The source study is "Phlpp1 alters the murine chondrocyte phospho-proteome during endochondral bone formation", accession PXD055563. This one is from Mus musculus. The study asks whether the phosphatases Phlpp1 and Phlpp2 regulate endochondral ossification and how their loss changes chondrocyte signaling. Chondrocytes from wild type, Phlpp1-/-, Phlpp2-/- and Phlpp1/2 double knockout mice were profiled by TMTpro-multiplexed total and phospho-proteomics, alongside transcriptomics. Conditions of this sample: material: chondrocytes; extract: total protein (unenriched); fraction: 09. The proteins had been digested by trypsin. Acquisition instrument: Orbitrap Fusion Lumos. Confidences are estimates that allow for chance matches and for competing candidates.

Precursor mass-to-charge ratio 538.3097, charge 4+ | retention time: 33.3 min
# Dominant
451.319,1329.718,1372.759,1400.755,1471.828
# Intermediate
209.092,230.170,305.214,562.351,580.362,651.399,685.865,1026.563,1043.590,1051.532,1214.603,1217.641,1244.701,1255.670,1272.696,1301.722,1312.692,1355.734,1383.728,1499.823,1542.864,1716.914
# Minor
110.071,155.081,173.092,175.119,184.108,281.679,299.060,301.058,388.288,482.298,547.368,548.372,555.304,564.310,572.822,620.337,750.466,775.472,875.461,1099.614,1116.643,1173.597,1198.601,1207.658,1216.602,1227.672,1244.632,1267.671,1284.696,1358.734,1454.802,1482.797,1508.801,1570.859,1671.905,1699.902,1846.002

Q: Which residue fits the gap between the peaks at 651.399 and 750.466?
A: The gap amounts to 99.067; the matching residue is valine (V) at residue mass 99.068.

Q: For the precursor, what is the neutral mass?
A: 2149.210 Da, from (m/z − 1.00728) × 4.

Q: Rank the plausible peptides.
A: [TMTpro]-RAERPETQGAVAEK[TMTpro]
Estimated confidence: secure, 99%

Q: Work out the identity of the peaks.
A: y2-H2O²⁺ = 281.68, cleaved tag = 305.21, y1 = 451.32, y2-H2O = 562.35, b7-NH3²⁺ = 564.31, b7²⁺ = 572.82, y2 = 580.36, y3 = 651.40, y4 = 750.47, b6-NH3 = 1026.56, b6 = 1043.59, a8 = 1244.70, b8-NH3 = 1255.67, b8 = 1272.70, a9 = 1301.72, b9-NH3 = 1312.69, b9 = 1329.72, a10 = 1372.76, b10-NH3 = 1383.73, b10 = 1400.76, y11-H2O = 1471.83, b11-NH3 = 1482.80, b11 = 1499.82, a12 = 1542.86, b12 = 1570.86, y13-H2O = 1671.91, b13 = 1699.90

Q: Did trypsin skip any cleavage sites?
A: 1; cleavage was missed after R1.

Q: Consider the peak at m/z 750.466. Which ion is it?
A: m/z 750.466 is labelled y4, which refers to the last 4 residues (VAEK), charge 1+.

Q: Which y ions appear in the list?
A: y1, y2, y3 and y4.